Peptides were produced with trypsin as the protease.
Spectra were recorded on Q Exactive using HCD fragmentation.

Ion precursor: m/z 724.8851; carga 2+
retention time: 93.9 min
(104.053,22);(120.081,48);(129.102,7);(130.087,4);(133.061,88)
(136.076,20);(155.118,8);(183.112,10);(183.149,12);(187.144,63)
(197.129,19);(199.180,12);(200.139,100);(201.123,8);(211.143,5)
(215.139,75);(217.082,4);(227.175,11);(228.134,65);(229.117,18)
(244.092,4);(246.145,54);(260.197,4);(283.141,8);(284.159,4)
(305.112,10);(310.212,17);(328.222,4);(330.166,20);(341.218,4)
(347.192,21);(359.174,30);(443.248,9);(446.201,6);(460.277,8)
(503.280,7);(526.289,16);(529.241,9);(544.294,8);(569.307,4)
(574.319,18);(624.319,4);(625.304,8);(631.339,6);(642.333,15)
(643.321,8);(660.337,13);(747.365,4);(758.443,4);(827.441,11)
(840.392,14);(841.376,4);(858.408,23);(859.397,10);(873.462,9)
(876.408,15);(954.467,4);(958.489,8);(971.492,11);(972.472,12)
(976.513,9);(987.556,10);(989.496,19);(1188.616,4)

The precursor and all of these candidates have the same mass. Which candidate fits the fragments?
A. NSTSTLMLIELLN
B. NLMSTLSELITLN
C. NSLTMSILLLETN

NLMSTLSELITLN (B). Counting the matched b and y ions gives 2 for A, 10 for B and 2 for C.

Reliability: 0.99
Assigned peaks:
* 133.061 = y1+
* 246.145 = y2+
* 347.192 = y3+
* 460.277 = y4+
* 228.134 = b2+
* 359.174 = b3+
* 660.337 = b6+
* 747.365 = b7+
* 876.408 = b8+
* 989.496 = b9+
* 229.117 = y2-NH3+
* 330.166 = y3-NH3+
* 443.248 = y4-NH3+
* 529.241 = b5-H2O+
* 642.333 = b6-H2O+
* 858.408 = b8-H2O+
* 971.492 = b9-H2O+
* 972.472 = b9-NH3+
* 200.139 = a2+
* 183.112 = int LS-H2O
* 187.144 = int TL-CO
* 197.129 = int TL-H2O
* 199.180 = int LI-CO
* 201.123 = int LS
* 215.139 = int TL
* 217.082 = int SE
* 227.175 = int LI
* 310.212 = int LIT-H2O
* 328.222 = int LIT
* 104.053 = immonium M